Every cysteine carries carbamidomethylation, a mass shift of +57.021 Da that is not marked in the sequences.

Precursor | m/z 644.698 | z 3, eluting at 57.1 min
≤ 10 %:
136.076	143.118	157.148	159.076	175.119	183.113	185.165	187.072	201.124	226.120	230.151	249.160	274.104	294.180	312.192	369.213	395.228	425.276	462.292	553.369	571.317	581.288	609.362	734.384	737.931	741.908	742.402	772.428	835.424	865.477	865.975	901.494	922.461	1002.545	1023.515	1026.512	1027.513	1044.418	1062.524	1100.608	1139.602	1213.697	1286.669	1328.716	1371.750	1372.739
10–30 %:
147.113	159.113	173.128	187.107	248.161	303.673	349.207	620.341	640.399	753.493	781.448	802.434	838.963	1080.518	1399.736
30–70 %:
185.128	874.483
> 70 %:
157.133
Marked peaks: 147.11 = y1 | 248.16 = y2 | 395.23 = y3 | 620.34 = y6 | 734.38 = y7 | 835.42 = y8 | 922.46 = y9 | 1023.52 = y10 | 1080.52 = y11 | 802.43 = y16^2 | 201.12 = b2 | 640.40 = b6 | 753.49 = b7 | 230.15 = y2-18 | 1062.52 = y11-18 | 581.29 = y12-18^2 | 183.11 = b2-18 | 312.19 = b3-17 | 173.13 = a2 | 226.12 = PGA internal | 425.28 = PTIL internal
Match: TVKPTILVGTSTNPGAFTK [very strong]
PTMs: none
Chemical formula: C87H146N22O27
Calculated monoisotopic mass: 1931.0728 Da
Cleavages seen: 13 of 18
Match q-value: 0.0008
Source protein: Malolactic enzyme (IGS65_008360, A0AAX1K1Q5)
Species: Streptococcus mutans
Measured neutral mass: 1931.072 Da
Residues whose order the peaks leave open: T1-V2, P4-I6, P14-A16

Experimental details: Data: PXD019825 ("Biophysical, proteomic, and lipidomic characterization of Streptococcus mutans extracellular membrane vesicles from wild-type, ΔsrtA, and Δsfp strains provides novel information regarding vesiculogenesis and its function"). Source species: Streptococcus mutans serotype C. Sample details: material: cytoplasmic membrane; medium: Terleckyj defined medium; genotype: wild type. For digestion, trypsin was used. For these measurements the instrument was Q Exactive HF.